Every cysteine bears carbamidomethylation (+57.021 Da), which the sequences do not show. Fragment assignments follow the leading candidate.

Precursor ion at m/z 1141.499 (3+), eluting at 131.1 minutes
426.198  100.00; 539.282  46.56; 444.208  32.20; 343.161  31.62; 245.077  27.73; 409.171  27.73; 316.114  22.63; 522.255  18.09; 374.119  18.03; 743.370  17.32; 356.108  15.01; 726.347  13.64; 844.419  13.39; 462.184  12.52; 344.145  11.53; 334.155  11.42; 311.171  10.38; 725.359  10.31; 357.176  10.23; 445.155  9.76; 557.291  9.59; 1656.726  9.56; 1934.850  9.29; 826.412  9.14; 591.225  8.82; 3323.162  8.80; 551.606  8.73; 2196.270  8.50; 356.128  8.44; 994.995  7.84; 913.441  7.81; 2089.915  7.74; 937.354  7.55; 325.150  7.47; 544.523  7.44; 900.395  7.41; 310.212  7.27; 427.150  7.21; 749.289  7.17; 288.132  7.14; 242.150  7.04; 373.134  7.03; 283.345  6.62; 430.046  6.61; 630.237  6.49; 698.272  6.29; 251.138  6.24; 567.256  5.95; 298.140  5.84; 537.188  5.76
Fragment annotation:
m/z 462.184: y4
m/z 591.225: y5
m/z 343.161: b3
m/z 444.208: b4
m/z 557.291: b5
m/z 743.370: b6
m/z 844.419: b7
m/z 445.155: y4-NH3
m/z 325.150: b3-H2O
m/z 426.198: b4-H2O
m/z 539.282: b5-H2O
m/z 725.359: b6-H2O
m/z 726.347: b6-NH3
m/z 826.412: b7-H2O
m/z 913.441: b8-H2O
m/z 242.150: int LQ
m/z 245.077: int ED
m/z 288.132: int WT
m/z 316.114: int EGE
m/z 344.145: int DVE
m/z 356.108: int EDE-H2O
m/z 357.176: int LQD
m/z 373.134: int GEGE
m/z 374.119: int EDE
Peptide: DNLTLWTSDMQGEGEEQNKEALQDVEDEAQ (60%)

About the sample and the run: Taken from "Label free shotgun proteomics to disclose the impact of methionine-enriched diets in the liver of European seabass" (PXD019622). The biological material was derived from Dicentrarchus labrax. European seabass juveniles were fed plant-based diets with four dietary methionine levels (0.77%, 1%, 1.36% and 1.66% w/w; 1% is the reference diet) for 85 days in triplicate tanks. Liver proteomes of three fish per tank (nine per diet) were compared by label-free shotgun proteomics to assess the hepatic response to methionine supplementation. Sample conditions: material: liver; time: 85 days of feeding. Protein cleavage by trypsin. MS/MS acquired on Q Exactive.